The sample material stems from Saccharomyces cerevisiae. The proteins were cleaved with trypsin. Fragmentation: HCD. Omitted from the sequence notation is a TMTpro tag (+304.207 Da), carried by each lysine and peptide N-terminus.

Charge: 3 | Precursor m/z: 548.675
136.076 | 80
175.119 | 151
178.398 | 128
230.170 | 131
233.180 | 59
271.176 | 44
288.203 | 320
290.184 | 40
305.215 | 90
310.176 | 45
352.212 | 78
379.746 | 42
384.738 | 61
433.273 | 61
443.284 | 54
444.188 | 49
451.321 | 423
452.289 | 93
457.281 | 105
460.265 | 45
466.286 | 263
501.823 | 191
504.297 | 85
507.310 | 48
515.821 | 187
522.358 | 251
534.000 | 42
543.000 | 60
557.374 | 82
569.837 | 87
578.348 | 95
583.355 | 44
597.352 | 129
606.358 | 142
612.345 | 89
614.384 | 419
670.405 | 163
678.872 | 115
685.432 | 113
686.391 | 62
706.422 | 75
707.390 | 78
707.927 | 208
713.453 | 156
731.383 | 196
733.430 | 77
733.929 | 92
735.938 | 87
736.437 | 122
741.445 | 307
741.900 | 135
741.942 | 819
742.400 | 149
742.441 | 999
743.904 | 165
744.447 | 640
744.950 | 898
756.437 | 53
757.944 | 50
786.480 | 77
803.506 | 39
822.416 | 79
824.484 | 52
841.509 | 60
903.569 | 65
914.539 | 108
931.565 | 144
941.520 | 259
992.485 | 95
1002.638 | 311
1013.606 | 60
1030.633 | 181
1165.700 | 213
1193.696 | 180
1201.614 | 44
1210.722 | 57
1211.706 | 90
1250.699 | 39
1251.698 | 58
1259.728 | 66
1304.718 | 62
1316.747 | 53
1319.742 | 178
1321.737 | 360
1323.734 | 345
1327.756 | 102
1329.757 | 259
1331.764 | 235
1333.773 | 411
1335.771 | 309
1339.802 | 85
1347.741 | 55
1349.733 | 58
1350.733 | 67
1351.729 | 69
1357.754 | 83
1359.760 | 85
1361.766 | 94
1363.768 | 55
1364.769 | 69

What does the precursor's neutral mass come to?
The calculation (m/z − 1.00728) × 3 returns 1643.003 Da.

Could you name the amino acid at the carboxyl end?
Lysine [K].

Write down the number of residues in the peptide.
Peptide length = 8 residues.

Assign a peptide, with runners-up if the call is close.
{"RLQTQVYK": 0.95}

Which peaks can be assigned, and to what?
451.321 (y1) | 614.384 (y2) | 713.453 (y3) | 841.509 (y4) | 803.506 (b4) | 931.565 (b5) | 466.286 (b5^2) | 1030.633 (b6) | 515.821 (b6^2) | 1193.696 (b7) | 597.352 (b7^2) | 824.484 (y4-NH3) | 1165.700 (y7-H2O) | 583.355 (y7-H2O^2) | 557.374 (b2-NH3) | 685.432 (b3-NH3) | 786.480 (b4-NH3) | 914.539 (b5-NH3) | 457.281 (b5-H2O^2) | 1013.606 (b6-NH3) | 507.310 (b6-NH3^2) | 903.569 (a5) | 1002.638 (a6) | 543.000 (parent-NH3^3) | 136.076 (immonium Y) | 305.215 (whole tag)

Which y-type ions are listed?
y1, y2, y3 and y4.

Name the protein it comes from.
Small ribosomal subunit protein uS4A (RPS9A, O13516), residues 108 to 115; number of other genes with the same peptide: 1.

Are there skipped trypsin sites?
1, C-terminal to R1.